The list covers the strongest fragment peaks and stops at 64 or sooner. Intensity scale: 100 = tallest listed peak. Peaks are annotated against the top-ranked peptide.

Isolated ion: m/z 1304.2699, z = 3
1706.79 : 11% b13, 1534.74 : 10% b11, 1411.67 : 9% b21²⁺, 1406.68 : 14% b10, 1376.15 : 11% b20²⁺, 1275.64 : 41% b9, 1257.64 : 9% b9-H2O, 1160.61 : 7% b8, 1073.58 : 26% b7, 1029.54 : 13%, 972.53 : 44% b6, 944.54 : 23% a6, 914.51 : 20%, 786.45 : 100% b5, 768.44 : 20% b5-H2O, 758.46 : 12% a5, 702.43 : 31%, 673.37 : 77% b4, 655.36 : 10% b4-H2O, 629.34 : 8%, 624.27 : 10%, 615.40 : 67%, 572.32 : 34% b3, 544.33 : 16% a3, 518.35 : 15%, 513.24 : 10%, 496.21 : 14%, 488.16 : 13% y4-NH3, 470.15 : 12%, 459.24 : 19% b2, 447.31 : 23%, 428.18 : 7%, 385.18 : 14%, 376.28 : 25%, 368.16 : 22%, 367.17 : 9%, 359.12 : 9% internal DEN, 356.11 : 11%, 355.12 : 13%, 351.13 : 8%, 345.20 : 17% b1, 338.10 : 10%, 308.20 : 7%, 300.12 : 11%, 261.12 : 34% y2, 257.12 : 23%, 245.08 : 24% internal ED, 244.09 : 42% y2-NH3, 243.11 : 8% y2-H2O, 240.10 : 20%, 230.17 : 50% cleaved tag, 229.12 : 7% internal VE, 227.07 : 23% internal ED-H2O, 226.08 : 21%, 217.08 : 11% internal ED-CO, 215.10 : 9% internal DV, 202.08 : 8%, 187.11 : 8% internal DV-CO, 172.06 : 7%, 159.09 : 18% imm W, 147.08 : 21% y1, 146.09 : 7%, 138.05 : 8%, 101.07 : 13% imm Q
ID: (+229.16)-DNLTLWTSDMQGDGEEQN(+0.98)K(+229.16)EALQDVEDENQ
Est. probability: 85%
Competing matches: (+229.16)-DNLTLWTSDMQGDGEEQ(+0.98)NK(+229.16)EALQDVEDENQ - 10%
The doubt is over which residue is modified.
Modified residues: a TMT 6/10/11-plex tag on the N-terminus, deamidation on N18 and a TMT 6/10/11-plex tag on K19
Formula: C156[13C]8H254N40[15N]2O66S
Bond coverage: 16 of 29
Organism: Rattus norvegicus
Residues the ladder does not order: G12-D13, G14-E20, L22-E28

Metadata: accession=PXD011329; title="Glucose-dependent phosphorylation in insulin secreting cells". Organism of origin: Rattus norvegicus. RIPA lysis, TCEP reduction, iodoacetamide alkylation, methanol/chloroform precipitation, trypsin/LysC digestion, TMT10plex labelling and pooling, TiO2 phosphopeptide enrichment; nano RP-LC MS/MS on an LTQ Orbitrap Elite with C18 PepMap columns. Conditions of this sample: strain: INS-1E; material: cell lysate; medium: Krebs-Ringer bicarbonate HEPES buffer; extract: TiO2 phosphopeptide-enriched; multiplexed conditions: high glucose 16.7 mM and low glucose 2.5 mM at 5, 30 and 60 min. Proteolysis: trypsin. Acquired on LTQ Orbitrap Elite.